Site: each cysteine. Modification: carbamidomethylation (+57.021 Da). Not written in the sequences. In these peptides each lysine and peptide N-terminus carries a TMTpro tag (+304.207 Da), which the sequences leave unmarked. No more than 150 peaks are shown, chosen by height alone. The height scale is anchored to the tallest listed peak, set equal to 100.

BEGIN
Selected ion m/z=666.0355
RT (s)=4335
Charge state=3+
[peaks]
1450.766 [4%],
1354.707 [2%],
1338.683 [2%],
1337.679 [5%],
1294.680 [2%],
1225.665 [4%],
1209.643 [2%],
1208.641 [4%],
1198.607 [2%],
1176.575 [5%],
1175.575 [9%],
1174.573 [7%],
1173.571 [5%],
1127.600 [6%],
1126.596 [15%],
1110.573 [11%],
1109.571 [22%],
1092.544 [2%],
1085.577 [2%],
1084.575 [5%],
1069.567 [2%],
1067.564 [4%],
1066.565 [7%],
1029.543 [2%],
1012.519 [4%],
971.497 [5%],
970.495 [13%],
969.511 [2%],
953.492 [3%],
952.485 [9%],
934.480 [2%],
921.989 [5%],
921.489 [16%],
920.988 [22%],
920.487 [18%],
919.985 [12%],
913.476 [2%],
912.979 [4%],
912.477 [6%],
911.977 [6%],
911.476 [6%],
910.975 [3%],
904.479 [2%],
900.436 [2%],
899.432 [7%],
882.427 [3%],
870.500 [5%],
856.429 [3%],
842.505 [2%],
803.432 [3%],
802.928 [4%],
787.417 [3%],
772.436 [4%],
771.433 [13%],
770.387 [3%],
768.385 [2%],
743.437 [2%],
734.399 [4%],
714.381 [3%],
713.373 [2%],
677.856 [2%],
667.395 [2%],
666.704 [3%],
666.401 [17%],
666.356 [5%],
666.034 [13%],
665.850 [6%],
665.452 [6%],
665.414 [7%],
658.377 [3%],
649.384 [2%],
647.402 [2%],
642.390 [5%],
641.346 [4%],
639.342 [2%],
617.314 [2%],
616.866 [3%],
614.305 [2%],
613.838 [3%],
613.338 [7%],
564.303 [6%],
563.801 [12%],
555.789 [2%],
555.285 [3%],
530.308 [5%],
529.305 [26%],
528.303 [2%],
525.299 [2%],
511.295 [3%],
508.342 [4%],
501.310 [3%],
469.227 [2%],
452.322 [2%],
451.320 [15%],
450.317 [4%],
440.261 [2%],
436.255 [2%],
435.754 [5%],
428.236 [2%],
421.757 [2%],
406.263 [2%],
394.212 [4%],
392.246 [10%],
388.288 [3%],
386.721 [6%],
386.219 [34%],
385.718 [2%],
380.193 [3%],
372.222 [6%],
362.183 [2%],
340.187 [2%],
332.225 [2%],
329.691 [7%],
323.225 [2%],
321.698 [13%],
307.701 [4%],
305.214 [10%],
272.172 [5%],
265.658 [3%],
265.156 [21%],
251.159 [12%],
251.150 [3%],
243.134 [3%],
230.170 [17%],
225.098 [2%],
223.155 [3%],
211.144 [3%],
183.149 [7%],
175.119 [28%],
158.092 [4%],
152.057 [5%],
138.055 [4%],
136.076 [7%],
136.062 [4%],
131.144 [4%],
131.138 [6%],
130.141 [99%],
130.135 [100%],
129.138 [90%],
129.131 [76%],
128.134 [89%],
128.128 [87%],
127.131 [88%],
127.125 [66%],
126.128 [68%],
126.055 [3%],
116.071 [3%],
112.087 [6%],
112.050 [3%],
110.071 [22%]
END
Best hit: SHLEVPLEENVNRR
P(correct): 99%
PTMs: only the fixed ones; Elemental formula: C79[13C]7H143N25[15N]2O27; Precursor mass error: +1.2 ppm; Explained intensity: 76%; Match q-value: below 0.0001; Taxon: Homo sapiens; Order not fixed by the main ion series: L7-E8, N10-R13
Matched peaks: 110.071 (H immonium), 112.087 (R-NH3 immonium), 126.128 (reporter ion), 127.125 (reporter ion), 127.131 (reporter ion), 128.128 (reporter ion), 128.134 (reporter ion), 129.131 (reporter ion), 129.138 (reporter ion), 130.135 (reporter ion), 130.141 (reporter ion), 131.138 (reporter ion), 131.144 (reporter ion), 158.092 (y1-NH3), 175.119 (y1), 183.149 (PL-CO internal), 211.144 (PL internal), 223.155 (HL-CO internal), 243.134 (LE internal), 251.150 (HL internal), 265.156 (b2++), 265.658 (b2++ M+1), 305.214 (whole tag), 321.698 (b3++), 329.691 (y5++), 340.187 (PLE internal), 362.183 (HLE-H2O internal), 380.193 (HLE internal), 386.219 (b4++), 386.721 (b4++ M+1), 392.246 (b1), 394.212 (y6++), 428.236 (y3-NH3), 435.754 (b5++), 436.255 (b5++ M+1), 469.227 (PLEE internal), 501.310 (a2), 511.295 (b2-H2O), 529.305 (b2), 530.308 (b2 M+1), 555.285 (y9-NH3++), 555.789 (y9-NH3++ M+1), 563.801 (y9++), 564.303 (y9++ M+1), 613.338 (y10++), 613.838 (y10++ M+1), 641.346 (y5-NH3), 642.390 (b3), 658.377 (y5), 666.034 (p+++), 677.856 (y11++), 734.399 (y12++), 743.437 (a4), 770.387 (y6-NH3), 771.433 (b4), 772.436 (b4 M+1), 787.417 (y6), 802.928 (y13++), 803.432 (y13++ M+1), 842.505 (a5), 870.500 (b5), 899.432 (y7-NH3), 900.436 (y7-NH3 M+1), 1012.519 (y8-NH3), 1029.543 (y8), 1109.571 (y9-NH3), 1110.573 (y9-NH3 M+1), 1126.596 (y9), 1127.600 (y9 M+1), 1208.641 (y10-NH3), 1209.643 (y10-NH3 M+1), 1225.665 (y10), 1337.679 (y11-NH3), 1338.683 (y11-NH3 M+1), 1354.707 (y11), 1450.766 (y12-NH3)

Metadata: The sample material stems from Homo sapiens. Protein digestion was performed with trypsin. Spectra from Orbitrap Exploris 480, fragmentation method HCD.